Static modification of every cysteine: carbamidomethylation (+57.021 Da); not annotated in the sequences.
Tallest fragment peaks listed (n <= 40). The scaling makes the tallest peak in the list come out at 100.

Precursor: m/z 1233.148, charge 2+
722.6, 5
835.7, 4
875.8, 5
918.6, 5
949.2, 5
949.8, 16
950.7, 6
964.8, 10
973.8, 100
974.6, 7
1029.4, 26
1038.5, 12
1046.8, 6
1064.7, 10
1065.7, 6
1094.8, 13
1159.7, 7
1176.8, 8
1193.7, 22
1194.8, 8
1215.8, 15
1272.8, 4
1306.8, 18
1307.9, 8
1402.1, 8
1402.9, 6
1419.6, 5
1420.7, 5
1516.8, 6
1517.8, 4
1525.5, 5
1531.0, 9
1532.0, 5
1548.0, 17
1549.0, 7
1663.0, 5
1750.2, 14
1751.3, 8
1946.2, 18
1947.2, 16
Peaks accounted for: 722.6: y7, 835.7: y8 +L, 949.8: y9 +N, 1064.7: y10 +D, 1193.7: y11 +E, 1306.8: y12 +I, 1548.0: y14 +QI, 1663.0: y15 +D, 1750.2: y16 +S, 875.8: y16^2, 1946.2: y18 +PV, 973.8: y18^2, 1038.5: y19^2 +E, 1094.8: y20^2 +I, 918.6: b8, 1159.7: b10 +QI, 1272.8: b11 +I, 1516.8: b13 +ED, 1531.0: y14-17, 964.8: y18-18^2, 1029.4: b9-17 or y19-18^2, 950.7: y9+i, 1065.7: y10+i, 1194.8: y11+i, 1307.9: y12+i, 1517.8: b13+i, 1532.0: y14-17+i, 1549.0: y14+i, 1751.3: y16+i, 1947.2: y18+i
Likeliest peptide: NYIEPVSDQIIEDNLGGIFGK[Label:13C(6)15N(2)]K[Label:13C(6)15N(2)]
Probability correct: 0.99
Modifications: a heavy SILAC label on K21 and a heavy SILAC label on K22
Formula: C98[13C]12H173N23[15N]4O36
Monoisotopic mass: 2464.2821 Da
Cleavages seen: 12 of 21
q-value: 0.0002
Species: Staphylococcus aureus
Measured neutral mass: 2464.281 Da
Residues whose order the peaks leave open: N1-Y2, P5-V6, Q9-I10, G16-K22

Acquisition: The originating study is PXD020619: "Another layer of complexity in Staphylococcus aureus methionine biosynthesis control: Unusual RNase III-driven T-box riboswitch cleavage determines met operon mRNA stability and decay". The sample originates from Staphylococcus aureus subsp. aureus str. Newman. Recorded for this sample: strain: Newman; material: cells; medium: chemically defined medium without methionine; treatment: methionine addition after methionine deprivation; dose: 10 mM methionine. The peptides come from proteins digested with trypsin. Fragment tolerance: 0.5 m/z.